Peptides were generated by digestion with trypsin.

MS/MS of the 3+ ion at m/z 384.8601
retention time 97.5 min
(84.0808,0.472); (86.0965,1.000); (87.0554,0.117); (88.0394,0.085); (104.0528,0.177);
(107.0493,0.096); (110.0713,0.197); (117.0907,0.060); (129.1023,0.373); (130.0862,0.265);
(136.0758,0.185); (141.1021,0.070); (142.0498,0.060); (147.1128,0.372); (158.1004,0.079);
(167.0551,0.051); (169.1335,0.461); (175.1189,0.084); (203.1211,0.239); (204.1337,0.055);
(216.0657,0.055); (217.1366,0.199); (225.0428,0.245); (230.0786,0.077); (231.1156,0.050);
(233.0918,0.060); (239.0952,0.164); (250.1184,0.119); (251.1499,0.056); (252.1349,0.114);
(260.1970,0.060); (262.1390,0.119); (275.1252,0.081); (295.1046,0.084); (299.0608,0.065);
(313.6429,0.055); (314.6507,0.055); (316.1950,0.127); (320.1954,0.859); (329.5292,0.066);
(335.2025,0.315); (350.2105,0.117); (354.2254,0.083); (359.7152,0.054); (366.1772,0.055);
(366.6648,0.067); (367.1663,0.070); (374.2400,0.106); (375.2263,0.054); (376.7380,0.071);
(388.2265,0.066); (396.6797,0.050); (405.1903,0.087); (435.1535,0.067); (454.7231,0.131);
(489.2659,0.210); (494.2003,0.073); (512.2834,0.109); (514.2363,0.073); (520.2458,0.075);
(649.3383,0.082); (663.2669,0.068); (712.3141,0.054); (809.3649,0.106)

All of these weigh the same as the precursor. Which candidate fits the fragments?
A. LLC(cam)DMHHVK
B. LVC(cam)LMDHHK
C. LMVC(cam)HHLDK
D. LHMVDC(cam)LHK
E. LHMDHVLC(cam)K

C
Ion matches (b and y): 2 for A, 2 for B, 9 for C, 3 for D and 3 for E.

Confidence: 99%
Marked peaks:
147.11  y1 +K
262.14  y2 +D
375.23  y3 +L
512.28  y4 +H
649.34  y5 +H
809.36  y6 +C(cam)
405.19  y6++
454.72  y7++ +V
520.25  y8++ +M
129.10  y1-H2O
130.09  y1-NH3
396.68  y6-NH3++
217.14  a2
366.18  int(HLD)
435.15  int(C(cam)HH)
84.08  imm K-NH3
86.10  imm L/I
88.04  imm D
104.05  imm M
110.07  imm H